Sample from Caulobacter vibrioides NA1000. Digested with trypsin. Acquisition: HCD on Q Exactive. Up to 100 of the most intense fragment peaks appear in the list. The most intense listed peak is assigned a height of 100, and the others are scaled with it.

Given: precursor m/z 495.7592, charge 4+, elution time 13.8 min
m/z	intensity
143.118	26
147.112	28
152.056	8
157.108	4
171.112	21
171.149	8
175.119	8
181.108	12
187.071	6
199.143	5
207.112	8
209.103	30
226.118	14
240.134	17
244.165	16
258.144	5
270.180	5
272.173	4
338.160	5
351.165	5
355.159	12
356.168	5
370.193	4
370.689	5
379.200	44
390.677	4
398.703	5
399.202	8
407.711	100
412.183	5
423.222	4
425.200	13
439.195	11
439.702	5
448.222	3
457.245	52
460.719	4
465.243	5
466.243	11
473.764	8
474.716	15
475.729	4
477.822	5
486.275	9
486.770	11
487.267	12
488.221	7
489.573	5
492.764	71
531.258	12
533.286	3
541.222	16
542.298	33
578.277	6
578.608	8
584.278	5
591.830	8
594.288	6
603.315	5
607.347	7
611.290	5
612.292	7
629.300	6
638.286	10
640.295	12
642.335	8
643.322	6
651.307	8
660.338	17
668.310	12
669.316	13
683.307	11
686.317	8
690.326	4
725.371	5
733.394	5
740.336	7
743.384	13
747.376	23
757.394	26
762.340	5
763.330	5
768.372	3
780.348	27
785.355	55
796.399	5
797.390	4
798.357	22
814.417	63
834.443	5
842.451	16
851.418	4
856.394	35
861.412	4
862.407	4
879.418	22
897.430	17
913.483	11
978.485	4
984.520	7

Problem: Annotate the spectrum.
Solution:
y1 +K: 147.112
y5: 603.315
y6 +G: 660.338
y7 +P: 757.394
y7++: 379.200
y8 +G: 814.417
y8++: 407.711
y9 +V: 913.483
y9++: 457.245
y10 +A: 984.520
y10++: 492.764
y11++ +V: 542.298
y12++ +V: 591.830
b2 +EK: 258.144
b5 +PQE: 612.292
b6 +G: 669.316
b7 +E: 798.357
b8 +V: 897.430
y6-H2O: 642.335
y7-H2O++: 370.193
y7-NH3++: 370.689
y8-H2O: 796.399
y8-NH3: 797.390
y8-H2O++: 398.703
y8-NH3++: 399.202
y11-H2O++: 533.286
b2-H2O: 240.134
b4-H2O: 465.243
b5-H2O: 594.288
b6-H2O: 651.307
b7-H2O: 780.348
b7-H2O++: 390.677
b8-H2O: 879.418
b9-H2O: 978.485
internal VA-CO: 143.118
internal VA: 171.112
internal VV-CO: 171.149
internal EG: 187.071
internal VV: 199.143
internal PQ: 226.118
internal VVA: 270.180
internal PQE: 355.159
internal PQEG: 412.183
internal PQEGE: 541.222
internal PGARND: 611.290
internal PQEGEV: 640.295

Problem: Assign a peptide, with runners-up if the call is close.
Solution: EKPQEGEVVAVGPGARNDK
Certainty: 99%

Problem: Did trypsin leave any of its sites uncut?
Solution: Cleavage was missed after R16, for a total of 1.

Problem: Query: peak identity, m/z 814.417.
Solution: For m/z 814.417, the assignment is y8: the last 8 residues (GPGARNDK), charge 1+.

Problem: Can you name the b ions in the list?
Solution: b2, b5, b6, b7 and b8.